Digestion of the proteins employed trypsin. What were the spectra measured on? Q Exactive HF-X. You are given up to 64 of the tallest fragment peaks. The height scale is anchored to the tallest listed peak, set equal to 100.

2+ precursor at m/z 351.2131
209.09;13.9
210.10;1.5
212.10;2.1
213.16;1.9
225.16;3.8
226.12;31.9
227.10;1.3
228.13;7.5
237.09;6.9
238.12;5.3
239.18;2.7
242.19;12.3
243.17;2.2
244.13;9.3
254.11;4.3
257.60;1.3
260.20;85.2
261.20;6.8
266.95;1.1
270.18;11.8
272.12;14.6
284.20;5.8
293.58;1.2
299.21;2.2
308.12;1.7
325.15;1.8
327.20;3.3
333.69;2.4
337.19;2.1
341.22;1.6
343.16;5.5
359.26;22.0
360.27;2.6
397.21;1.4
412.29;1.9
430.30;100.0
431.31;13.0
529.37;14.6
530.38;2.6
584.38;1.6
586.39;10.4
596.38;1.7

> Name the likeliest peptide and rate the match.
{"DGVAVLK": "near certain, 98%"}

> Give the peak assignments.
213.16 -> int. VL, 243.17 -> y2-NH3, 244.13 -> a3, 254.11 -> b3-H2O, 260.20 -> y2, 270.18 -> int. VAV, 272.12 -> b3, 325.15 -> b4-H2O, 327.20 -> int. GVAV, 343.16 -> b4, 359.26 -> y3, 412.29 -> y4-H2O, 430.30 -> y4, 529.37 -> y5, 586.39 -> y6

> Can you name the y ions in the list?
y2, y3, y4, y5 and y6.

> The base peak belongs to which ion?
The ion observed at m/z 430.30 is y4. It represents the last 4 residues (AVLK), charge 1+.

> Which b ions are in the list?
b3 and b4.